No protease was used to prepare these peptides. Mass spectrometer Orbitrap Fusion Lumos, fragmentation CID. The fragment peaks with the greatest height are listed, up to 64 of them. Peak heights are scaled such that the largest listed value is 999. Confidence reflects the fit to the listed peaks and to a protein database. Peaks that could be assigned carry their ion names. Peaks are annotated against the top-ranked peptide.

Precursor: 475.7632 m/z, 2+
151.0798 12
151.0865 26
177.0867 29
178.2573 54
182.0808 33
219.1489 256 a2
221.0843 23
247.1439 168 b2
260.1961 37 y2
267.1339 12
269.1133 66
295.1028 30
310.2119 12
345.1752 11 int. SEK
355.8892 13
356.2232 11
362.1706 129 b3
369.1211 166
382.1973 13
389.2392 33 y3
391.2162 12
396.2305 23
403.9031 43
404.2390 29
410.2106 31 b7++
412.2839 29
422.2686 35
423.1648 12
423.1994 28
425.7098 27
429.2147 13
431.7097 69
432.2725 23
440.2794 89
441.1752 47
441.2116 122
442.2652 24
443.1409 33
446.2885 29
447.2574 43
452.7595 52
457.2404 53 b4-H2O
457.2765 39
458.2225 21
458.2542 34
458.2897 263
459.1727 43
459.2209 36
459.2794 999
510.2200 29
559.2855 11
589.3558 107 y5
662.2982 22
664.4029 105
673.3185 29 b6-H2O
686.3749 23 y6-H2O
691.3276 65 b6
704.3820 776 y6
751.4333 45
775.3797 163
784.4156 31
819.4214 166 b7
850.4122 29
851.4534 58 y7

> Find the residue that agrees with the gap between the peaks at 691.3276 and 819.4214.
The residue mass of lysine (K) is 128.0950, which matches the gap of 128.0938.

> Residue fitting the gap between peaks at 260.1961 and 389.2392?
The peaks are 129.0431 apart, matching glutamate (E) with residue mass 129.0426.

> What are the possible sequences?
VFDLSEKL (high)

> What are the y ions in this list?
y2, y3, y5, y6 and y7.

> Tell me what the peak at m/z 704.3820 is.
The signal at m/z 704.3820 corresponds to y6, namely the last 6 residues (DLSEKL), charge 1+.

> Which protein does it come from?
COP9 signalosome complex subunit 5 (COPS5, Q92905), residues 266 to 273.

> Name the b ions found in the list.
b2, b3, b6 and b7.